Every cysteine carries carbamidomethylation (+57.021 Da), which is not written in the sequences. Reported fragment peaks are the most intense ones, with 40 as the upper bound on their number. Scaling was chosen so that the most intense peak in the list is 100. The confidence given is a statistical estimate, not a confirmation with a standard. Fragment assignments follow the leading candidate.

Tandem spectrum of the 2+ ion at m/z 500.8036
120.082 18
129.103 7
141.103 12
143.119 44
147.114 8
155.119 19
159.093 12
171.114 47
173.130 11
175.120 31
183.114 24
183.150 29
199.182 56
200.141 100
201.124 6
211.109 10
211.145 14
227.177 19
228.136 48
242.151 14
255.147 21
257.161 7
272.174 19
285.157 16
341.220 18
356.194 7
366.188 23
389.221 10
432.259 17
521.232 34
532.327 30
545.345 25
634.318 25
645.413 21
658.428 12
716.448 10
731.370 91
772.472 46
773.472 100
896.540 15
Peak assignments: 175.12 -> y1, 272.17 -> y2, 532.33 -> y4, 645.41 -> y5, 716.45 -> y6, 773.47 -> y7, 228.14 -> b2, 285.16 -> b3, 356.19 -> b4, 255.15 -> y2-NH3, 211.11 -> b2-NH3, 200.14 -> a2, 257.16 -> a3, 143.12 -> int(LG-CO), 171.11 -> int(LG), 183.15 -> int(IP-CO), 211.15 -> int(IP), 242.15 -> int(LGA), 389.22 -> int(GAIF), 120.08 -> immonium F
ID: NLGAIFIPR, probability 99%
Elemental formula: C47H77N13O11
Calculated monoisotopic mass: 999.5866 Da
Matched intensity: 55%
Bonds covered: 6 of 8
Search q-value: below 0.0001
From protein: Phospholipid/glycerol acyltransferase domain-containing protein (CAALFM_C209070CA, A0A1D8PIC6)
Organism: Candida albicans
Probably mixed in: LINLISAVR (2+), giving 227.18 -> b2, 341.22 -> b3, 432.26 -> y4, 545.35 -> y5, 658.43 -> y6, 772.47 -> y7

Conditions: The sample was taken from Candida albicans. Sample details: material: isolated mitochondria; extract: FASP trypsin digest. Cleaved with trypsin. The mass spectrometer used was LTQ Orbitrap Elite, with HCD as the fragmentation method.